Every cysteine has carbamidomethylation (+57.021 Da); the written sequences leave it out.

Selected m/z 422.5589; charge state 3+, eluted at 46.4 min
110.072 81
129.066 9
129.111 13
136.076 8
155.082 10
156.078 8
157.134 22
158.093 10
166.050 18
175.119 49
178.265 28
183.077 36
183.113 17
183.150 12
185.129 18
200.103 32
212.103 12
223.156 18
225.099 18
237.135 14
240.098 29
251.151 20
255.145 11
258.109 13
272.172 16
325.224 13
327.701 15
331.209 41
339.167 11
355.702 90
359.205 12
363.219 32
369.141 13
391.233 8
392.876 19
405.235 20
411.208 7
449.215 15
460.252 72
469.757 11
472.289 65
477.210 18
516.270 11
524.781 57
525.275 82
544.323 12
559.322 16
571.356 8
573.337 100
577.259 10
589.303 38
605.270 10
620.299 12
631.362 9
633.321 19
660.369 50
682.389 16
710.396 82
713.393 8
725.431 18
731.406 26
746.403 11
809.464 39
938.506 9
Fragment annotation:
- 573.34: y5
- 355.70: y6(2+)
- 710.40: y6
- 525.28: y9-NH3(2+)
- 110.07: imm(H)
- 460.25: y4
- 524.78: y9-H2O(2+)
- 175.12: y1
- 331.21: y3
- 809.46: y7
- 589.30: y10-NH3(2+)
- 183.08: b2-NH3
- 200.10: b2
- 240.10: int. QE-H2O
- 251.15: int. HL
- 405.24: y7(2+)
- 223.16: int. HL-CO
- 237.14: int. VH
- 258.11: int. QE
- 469.76: y8(2+)
- 158.09: y1-NH3
- 938.51: y8
Best candidate: AQQEVHLEGVR
Confidence: 0.99
Close rivals: none close
PTMs: none; Elemental formula: C53H88N18O18; Mass error: +2.0 ppm; Protein's organism: Rhizobium etli; Stretches of unproven order: A1-Q2, G9-V10

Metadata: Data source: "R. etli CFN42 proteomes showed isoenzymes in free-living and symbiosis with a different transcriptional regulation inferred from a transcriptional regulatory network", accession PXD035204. Taxonomy: Rhizobium etli CFN 42. Sample conditions: strain: CFN42; material: free-living cells; setting: free-living culture; time: 6 h growth; medium: minimal medium with ammonium chloride and succinate. Digestion: trypsin. Note that the data were acquired on LTQ with HCD fragmentation.